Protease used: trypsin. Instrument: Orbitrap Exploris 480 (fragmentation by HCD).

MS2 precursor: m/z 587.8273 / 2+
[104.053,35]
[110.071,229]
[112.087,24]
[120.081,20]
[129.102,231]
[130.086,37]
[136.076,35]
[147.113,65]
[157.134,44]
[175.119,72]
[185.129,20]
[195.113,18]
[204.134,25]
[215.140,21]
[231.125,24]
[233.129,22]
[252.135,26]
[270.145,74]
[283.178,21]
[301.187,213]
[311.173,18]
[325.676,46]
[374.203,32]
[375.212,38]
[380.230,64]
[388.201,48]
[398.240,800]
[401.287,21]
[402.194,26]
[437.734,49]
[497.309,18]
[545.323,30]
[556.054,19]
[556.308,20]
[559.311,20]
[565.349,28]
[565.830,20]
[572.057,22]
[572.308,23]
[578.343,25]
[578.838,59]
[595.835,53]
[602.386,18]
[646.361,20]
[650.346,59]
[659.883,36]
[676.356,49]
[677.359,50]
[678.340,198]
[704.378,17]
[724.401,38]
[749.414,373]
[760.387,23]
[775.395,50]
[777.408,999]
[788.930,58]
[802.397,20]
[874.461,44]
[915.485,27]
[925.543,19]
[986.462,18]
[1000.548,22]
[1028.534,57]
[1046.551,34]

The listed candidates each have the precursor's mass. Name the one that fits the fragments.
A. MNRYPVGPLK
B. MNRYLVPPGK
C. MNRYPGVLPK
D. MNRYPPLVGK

B, peptide MNRYLVPPGK. b and y ions matched: 3 for A, 11 for B, 3 for C and 4 for D.

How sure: 0.99
Explained peaks:
104.053	immonium M
112.087	immonium R-NH3
129.102	y1-H2O
130.086	y1-NH3
136.076	immonium Y
147.113	y1
195.113	PP internal
204.134	y2
252.135	PPG internal
283.178	y3-H2O
301.187	y3
380.230	y4-H2O
398.240	y4
402.194	b3
437.734	b7²⁺
497.309	y5
650.346	a5
678.340	b5
749.414	a6
760.387	b6-NH3
777.408	b6
874.461	b7
1028.534	b9